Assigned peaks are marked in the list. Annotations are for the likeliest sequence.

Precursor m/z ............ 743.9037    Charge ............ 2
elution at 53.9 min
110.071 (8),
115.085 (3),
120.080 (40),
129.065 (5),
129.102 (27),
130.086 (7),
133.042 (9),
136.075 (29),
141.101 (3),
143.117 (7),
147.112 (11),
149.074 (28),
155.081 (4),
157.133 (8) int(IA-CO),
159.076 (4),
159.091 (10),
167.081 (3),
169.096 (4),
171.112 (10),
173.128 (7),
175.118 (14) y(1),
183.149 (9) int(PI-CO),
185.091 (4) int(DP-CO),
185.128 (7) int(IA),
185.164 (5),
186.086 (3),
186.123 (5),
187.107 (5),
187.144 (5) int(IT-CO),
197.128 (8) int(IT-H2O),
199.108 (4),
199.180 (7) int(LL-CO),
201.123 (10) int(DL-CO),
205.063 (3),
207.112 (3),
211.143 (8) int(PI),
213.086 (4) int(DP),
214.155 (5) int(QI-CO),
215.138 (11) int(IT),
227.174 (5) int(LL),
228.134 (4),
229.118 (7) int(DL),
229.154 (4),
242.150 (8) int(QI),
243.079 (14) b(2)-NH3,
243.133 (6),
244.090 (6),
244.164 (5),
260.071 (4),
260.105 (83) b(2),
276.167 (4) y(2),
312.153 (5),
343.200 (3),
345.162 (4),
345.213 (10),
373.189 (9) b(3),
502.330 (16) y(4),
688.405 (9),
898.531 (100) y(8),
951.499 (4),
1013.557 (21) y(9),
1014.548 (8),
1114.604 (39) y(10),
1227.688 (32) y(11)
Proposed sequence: MQITDPIADLLTR, probability 99%
Modified residues: none
Intensity explained: 58%
Bonds covered: 7 of 12
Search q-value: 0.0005
Neutral mass: 1485.793 Da
Order not fixed by the main ion series: M1-Q2, P6-D9

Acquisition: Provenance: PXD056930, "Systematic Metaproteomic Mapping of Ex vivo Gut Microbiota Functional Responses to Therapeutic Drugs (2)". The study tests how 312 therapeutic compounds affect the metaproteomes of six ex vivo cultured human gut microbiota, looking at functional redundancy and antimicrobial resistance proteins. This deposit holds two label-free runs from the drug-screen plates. Sample conditions: organism: human gut metagenome; material: feces (ex vivo cultured gut microbiota). Digestion protease: trypsin. Fragmentation was carried out by HCD, with Orbitrap Exploris 480 as the instrument.